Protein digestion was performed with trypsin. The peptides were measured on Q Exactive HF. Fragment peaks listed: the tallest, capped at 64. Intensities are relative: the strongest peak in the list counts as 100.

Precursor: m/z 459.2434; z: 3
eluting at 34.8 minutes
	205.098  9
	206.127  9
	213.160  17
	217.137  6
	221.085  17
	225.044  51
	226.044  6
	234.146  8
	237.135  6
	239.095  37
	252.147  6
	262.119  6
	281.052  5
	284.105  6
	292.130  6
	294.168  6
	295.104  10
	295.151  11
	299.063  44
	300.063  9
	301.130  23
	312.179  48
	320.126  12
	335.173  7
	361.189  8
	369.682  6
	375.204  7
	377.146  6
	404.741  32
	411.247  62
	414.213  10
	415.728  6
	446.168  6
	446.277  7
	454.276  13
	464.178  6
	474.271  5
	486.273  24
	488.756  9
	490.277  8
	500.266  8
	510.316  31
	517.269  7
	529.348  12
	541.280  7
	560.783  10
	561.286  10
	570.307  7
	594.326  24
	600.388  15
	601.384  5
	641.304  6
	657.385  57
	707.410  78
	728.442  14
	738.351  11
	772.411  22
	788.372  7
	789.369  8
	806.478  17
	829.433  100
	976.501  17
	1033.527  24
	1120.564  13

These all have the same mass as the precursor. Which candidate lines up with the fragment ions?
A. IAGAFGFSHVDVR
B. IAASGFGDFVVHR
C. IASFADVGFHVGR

B
b and y ions with a match: 1 for A, 13 for B and 0 for C.

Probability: 0.99
Assigned peaks: 206.127: y3^2; 262.119: GFG internal; 292.130: SGF internal; 294.168: y2-H2O; 295.151: y2-NH3; 312.179: y2; 320.126: FGD internal; 377.146: GFGD internal; 411.247: y3; 488.756: y8^2; 510.316: y4; 517.269: y9^2; 560.783: y10^2; 561.286: y10^2 13C; 657.385: y5; 772.411: y6; 829.433: y7; 976.501: y8; 1033.527: y9; 1120.564: y10